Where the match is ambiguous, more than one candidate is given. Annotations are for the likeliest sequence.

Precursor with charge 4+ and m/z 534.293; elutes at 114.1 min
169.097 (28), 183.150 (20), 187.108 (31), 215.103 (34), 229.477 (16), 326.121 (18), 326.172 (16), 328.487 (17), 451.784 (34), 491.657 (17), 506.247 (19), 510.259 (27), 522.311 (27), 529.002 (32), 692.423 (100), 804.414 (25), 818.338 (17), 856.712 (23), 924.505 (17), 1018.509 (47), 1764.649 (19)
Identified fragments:
522.311,y4
692.423,y6 +GI
451.784,y8^2 +PL
215.103,b2 +VD
1018.509,b9
187.108,a2
326.172,internal DPL
Putative peptide: VDPLHPDLMVDPLGILRPH (highly likely, 90%)
Mods: none | Molecular formula: C97H156N26O26S | Intensity explained: 49% | Backbone bonds with an ion: 5 of 18 | Protein: Carbon catabolite repressor protein 4 homolog 1 (CCR4-1, Q8W0Z9) | Position in protein: 474-492 | Order not fixed by the main ion series: V1-D2, P3-M9, V10-D11, P12-L13, G14-I15, L16-H19

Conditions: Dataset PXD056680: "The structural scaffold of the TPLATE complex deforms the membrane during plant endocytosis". Species: Arabidopsis thaliana. Protease for the digest: trypsin.